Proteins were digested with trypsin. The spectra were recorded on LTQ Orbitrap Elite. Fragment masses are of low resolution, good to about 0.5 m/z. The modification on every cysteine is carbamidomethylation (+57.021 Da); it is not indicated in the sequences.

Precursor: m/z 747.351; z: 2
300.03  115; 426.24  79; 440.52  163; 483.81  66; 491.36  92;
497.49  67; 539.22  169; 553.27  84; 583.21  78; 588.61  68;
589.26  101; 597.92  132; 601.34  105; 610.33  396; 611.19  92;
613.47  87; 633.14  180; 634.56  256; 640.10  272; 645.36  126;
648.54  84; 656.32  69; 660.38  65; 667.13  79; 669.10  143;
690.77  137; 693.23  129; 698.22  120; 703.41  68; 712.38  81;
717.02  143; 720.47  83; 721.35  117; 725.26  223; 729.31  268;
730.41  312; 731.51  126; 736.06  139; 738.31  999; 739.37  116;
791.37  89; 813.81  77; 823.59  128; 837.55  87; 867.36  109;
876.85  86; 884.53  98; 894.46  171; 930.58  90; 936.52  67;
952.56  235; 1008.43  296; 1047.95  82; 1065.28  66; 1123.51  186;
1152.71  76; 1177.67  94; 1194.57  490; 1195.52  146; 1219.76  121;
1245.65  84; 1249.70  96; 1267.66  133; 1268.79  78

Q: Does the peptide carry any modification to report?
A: No, none to report.

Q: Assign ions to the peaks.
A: y_4 = 539.22 | y_5 = 610.33 | y_6 = 738.31 | y_7 = 837.55 | y_8 = 894.46 | y_9 = 1008.43 | y_10 = 1123.51 | y_11 = 1194.57 | y_11^2 = 597.92 | b_8 = 884.53 | y_6-NH3 = 721.35 | b_5-NH3 = 583.21 | b_8-NH3 = 867.36 | b_11-NH3 = 1245.65 | y_5 isotope = 611.19 | y_11 isotope = 1195.52

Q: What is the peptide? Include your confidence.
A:
1) LWADNGVQACFGR (confidence 0.99)

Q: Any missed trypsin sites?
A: Missed cleavages: none.

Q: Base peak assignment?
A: The peak at m/z 738.31 belongs to y_6, i.e. the last 6 residues (QACFGR), charge 1+.